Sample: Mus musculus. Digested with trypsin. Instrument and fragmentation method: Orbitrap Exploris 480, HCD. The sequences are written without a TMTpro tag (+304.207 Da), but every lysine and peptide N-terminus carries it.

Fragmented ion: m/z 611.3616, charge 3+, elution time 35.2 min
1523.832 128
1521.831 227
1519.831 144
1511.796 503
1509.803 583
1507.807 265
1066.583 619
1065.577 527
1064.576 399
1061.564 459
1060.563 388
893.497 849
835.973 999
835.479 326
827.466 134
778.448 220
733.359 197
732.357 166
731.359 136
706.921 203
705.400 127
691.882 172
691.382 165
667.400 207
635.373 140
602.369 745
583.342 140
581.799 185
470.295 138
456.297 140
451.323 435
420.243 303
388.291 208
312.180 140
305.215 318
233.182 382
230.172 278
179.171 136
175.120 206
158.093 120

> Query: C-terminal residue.
The residue is lysine (K).

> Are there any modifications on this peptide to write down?
Modifications to report: none.

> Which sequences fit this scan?
DSKPETDK (90%)

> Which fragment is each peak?
whole tag = 305.215; b1 = 420.243; y1 = 451.323; b3²⁺ = 470.295; b5²⁺ = 583.342; y3 = 667.400; b7²⁺ = 691.382; b7²⁺ M+1 = 691.882; y7²⁺ = 706.921; y5 = 893.497

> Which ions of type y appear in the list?
y1, y3, y5 and y7.

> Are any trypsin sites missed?
None were missed.

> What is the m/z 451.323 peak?
m/z 451.323 is labelled y1, which refers to the last residue (K), charge 1+.

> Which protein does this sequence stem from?
Zinc finger and BTB domain-containing protein 38 (Zbtb38, Q3LR78), residues 754 to 761.